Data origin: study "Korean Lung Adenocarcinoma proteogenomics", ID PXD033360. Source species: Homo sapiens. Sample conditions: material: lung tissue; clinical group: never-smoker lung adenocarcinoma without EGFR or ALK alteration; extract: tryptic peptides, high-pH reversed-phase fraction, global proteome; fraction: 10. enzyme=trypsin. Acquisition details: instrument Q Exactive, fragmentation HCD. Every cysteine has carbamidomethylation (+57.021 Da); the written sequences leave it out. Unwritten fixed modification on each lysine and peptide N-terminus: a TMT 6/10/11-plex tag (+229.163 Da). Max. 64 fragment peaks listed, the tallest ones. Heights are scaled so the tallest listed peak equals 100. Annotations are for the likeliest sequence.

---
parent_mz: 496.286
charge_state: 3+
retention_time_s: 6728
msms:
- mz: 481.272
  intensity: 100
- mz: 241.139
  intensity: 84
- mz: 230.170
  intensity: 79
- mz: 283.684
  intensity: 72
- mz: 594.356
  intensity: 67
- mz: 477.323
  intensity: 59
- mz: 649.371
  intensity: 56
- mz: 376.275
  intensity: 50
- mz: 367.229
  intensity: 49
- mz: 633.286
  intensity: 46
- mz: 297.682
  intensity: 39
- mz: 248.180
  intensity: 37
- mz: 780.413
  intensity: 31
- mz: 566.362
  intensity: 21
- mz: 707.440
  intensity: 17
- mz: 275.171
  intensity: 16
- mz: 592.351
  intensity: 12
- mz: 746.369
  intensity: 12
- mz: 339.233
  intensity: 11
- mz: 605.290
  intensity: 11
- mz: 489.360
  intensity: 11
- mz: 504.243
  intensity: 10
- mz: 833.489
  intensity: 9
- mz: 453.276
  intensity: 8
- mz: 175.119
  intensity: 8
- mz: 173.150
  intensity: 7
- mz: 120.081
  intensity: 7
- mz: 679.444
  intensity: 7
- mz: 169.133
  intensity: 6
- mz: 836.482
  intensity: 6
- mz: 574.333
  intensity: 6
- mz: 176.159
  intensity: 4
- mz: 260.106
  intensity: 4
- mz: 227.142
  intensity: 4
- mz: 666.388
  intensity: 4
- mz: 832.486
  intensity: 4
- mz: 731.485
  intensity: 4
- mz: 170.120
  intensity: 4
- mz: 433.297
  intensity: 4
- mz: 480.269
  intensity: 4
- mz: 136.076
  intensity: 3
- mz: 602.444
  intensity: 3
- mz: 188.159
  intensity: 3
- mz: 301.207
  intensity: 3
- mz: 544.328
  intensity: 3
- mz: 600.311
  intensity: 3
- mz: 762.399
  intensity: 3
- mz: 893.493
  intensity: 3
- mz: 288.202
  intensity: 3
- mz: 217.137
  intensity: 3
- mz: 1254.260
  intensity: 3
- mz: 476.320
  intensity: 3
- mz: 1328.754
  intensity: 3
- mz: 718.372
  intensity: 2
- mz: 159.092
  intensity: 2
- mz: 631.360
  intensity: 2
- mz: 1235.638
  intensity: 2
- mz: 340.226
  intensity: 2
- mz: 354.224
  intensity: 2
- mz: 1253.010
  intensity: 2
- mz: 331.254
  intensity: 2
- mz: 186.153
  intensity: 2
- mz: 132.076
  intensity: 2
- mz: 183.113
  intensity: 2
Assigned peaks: y1 +K (376.28); y2 +T (477.32); y3 +D (592.35); y4 +G (649.37); y5 +M (780.41); y6 +L (893.49); b1 +H (367.23); b2 +N (481.27); b2^2 (241.14); b3 +L (594.36); b3^2 (297.68); b4 +L (707.44); b4^2 (354.22); y4-18 (631.36); y5-18 (762.40); a1 (339.23); a2 (453.28); a3 (566.36); a4 (679.44); tag ion (230.17)
First choice: HNLLMGDTK [99%]
Mods: only the fixed ones
Elemental formula: C59[13C]8H113N15[15N]2O18S
Monoisotopic mass: 1485.8379 Da
Matched intensity: 67%
Cleavages seen: 8 of 8
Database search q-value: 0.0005
Protein: Catechol O-methyltransferase (COMT, P21964)
Neutral mass: 1485.836 Da
Peptide ends: one end was not made by the enzyme
Order not shown by the fragments: none